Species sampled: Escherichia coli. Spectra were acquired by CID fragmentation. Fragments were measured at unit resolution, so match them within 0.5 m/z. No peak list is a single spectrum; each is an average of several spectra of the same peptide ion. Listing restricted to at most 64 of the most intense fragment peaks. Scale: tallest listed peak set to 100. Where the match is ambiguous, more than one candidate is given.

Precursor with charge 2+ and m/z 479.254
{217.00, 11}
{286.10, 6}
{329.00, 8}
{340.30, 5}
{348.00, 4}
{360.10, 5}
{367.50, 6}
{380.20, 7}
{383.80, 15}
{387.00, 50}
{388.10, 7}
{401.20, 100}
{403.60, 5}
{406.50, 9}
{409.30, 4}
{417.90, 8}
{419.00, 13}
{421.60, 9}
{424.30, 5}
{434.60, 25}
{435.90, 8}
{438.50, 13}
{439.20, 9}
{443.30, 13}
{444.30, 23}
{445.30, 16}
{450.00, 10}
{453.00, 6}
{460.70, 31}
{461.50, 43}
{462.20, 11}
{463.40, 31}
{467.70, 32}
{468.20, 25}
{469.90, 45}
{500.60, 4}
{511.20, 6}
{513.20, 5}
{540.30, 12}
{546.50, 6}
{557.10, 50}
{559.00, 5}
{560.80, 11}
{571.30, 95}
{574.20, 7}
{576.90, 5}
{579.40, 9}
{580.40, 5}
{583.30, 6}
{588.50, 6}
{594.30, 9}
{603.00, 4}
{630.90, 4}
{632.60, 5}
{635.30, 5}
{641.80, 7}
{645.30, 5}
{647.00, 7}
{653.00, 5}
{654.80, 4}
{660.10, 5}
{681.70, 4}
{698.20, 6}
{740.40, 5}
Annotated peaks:
* 401.20 = y3 +PER
* 571.30 = y5 +GI
* 421.60 = y8++ +TGI
* 217.00 = b2 +DT
* 387.00 = b4 +GI
* 444.30 = b5 +G
* 557.10 = b6 +I
* 469.90 = prec-H2O++
* 388.10 = b4 isotope
Proposed sequence: DTGIGIPER, probability 95%
Modifications: none | Share of listed intensity explained: 42% | Residues the ladder does not order: G3-I4, P7-R9